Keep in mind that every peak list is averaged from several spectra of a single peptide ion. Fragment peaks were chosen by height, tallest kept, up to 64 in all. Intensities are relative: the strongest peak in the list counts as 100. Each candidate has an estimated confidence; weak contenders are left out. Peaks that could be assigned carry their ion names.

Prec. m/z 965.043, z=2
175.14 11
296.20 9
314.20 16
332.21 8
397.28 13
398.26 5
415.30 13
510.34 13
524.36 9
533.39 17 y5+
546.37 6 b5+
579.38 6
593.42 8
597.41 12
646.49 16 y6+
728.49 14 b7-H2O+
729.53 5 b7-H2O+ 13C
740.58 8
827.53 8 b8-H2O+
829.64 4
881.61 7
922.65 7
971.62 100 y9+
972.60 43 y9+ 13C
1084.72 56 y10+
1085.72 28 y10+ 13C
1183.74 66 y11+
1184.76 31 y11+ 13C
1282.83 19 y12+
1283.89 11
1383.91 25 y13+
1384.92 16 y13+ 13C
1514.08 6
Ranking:
  LTTTETVVLPVELSELGK (prob. 0.90)
Mods: none
Elemental formula: C86H149N19O30
Calculated mass: 1928.0718 Da
Explained intensity: 73%
Bonds covered: 7 of 17

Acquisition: The origin of the sample is Zea mays. Fragmentation mode: HCD. Low-resolution MS/MS; allow 0.5 m/z on fragment masses.